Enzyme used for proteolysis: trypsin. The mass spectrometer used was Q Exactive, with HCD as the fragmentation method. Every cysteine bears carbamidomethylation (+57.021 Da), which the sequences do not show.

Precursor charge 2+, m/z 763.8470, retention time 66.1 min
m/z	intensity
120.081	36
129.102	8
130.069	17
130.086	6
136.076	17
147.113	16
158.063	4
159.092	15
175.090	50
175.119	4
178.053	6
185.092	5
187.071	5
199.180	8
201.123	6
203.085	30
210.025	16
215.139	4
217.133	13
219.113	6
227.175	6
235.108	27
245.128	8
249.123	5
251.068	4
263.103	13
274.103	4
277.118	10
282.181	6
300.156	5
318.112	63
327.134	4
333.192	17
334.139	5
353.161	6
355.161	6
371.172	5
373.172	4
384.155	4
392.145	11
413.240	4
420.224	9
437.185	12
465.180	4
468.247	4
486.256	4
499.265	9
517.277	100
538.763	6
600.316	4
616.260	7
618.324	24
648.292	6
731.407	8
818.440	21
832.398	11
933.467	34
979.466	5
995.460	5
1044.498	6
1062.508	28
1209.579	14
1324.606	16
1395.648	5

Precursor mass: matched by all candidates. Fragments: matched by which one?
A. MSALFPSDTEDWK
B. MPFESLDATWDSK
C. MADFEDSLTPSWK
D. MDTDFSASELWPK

Answer C: MADFEDSLTPSWK.

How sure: almost certain, 99%
Fragment matches: 147.113 = y1, 333.192 = y2, 420.224 = y3, 517.277 = y4, 618.324 = y5, 731.407 = y6, 818.440 = y7, 933.467 = y8, 1062.508 = y9, 1209.579 = y10, 1324.606 = y11, 1395.648 = y12, 203.085 = b2, 318.112 = b3, 465.180 = b4, 129.102 = y1-H2O, 130.086 = y1-NH3, 499.265 = y4-H2O, 600.316 = y5-H2O, 1044.498 = y9-H2O, 175.090 = a2, 437.185 = a4, 185.092 = int(PS), 187.071 = int(AD), 201.123 = int(SL), 215.139 = int(LT), 235.108 = int(DF-CO), 249.123 = int(FE-CO), 263.103 = int(DF), 277.118 = int(FE), 334.139 = int(ADF), 353.161 = int(PSW-H2O), 371.172 = int(PSW), 392.145 = int(DFE), 120.081 = imm(F), 159.092 = imm(W)